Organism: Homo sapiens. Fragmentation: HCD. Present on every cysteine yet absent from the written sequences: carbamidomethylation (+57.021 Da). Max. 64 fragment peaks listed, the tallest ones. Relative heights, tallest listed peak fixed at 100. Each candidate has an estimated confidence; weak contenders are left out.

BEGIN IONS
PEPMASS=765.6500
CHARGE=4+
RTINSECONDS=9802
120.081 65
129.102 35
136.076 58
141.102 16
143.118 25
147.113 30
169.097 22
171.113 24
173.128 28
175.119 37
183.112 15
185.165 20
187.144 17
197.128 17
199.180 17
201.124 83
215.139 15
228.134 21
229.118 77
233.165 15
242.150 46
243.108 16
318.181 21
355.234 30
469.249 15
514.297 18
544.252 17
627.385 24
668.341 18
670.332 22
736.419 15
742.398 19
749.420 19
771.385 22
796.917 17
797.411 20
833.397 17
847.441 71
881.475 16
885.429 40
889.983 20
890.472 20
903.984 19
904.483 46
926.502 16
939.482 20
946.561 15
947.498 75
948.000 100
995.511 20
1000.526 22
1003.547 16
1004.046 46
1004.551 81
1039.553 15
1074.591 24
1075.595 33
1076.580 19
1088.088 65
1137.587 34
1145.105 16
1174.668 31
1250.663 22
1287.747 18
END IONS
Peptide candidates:
#1 VELSDVQNPAISITENVLHFKAQGHGAKG (confidence 0.99)
PTMs: none
Precursor mass error: -4.1 ppm
Source protein: Very-long-chain (3R)-3-hydroxyacyl-CoA dehydratase 3 (HACD3, Q9P035)
Residues: 23-51
Measured neutral mass: 3058.571 Da
Stretches of unproven order: V1-E2, L3-D5, V6-Q7, E15-V17, F20-G24, H25-K28
Labelled peaks:
y5: 469.249
y10: 1000.526
y11: 1137.587
y12: 1250.663
y15^2: 796.917
y16^2: 847.441
y17^2: 903.984
y18^2: 947.498
y19^2: 1004.046
y20^2: 1039.553
y21^2: 1088.088
y22^2: 1145.105
b2: 229.118
b5: 544.252
b7: 771.385
b8: 885.429
b28^3: 995.511
a2: 201.124
immonium F: 120.081
y18^2 isotope: 948.000
y19^2 isotope: 1004.551